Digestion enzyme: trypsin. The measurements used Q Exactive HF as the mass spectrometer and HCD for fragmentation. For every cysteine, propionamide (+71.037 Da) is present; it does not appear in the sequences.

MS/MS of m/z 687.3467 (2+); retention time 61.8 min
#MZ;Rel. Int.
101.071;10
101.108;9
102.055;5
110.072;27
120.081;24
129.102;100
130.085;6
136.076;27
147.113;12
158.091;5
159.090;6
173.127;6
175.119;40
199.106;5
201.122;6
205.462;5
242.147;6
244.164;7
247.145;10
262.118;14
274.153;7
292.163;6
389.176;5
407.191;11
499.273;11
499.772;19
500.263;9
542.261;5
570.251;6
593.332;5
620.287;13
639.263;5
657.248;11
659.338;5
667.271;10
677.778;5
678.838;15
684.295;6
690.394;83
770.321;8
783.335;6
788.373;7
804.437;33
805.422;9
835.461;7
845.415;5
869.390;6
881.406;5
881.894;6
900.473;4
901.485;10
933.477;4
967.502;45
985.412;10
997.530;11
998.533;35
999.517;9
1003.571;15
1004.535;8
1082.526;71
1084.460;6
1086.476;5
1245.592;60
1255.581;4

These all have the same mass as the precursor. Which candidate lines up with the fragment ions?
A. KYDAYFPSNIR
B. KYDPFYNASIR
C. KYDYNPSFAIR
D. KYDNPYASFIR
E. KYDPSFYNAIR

Result: C, KYDYNPSFAIR.

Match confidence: secure, 99%
Assigned peaks: 690.394 -> y6; 1082.526 -> y9; 1245.592 -> y10; 967.502 -> y8; 175.119 -> y1; 804.437 -> y7; 136.076 -> imm Y; 120.081 -> imm F; 678.838 -> p-NH3^2; 407.191 -> b3; 667.271 -> b5-NH3; 101.108 -> a1; 274.153 -> b2-H2O; 570.251 -> b4; 292.163 -> b2; 684.295 -> b5; 389.176 -> b3-H2O; 593.332 -> y5; 542.261 -> a4; 158.091 -> y1-NH3; 1086.476 -> b9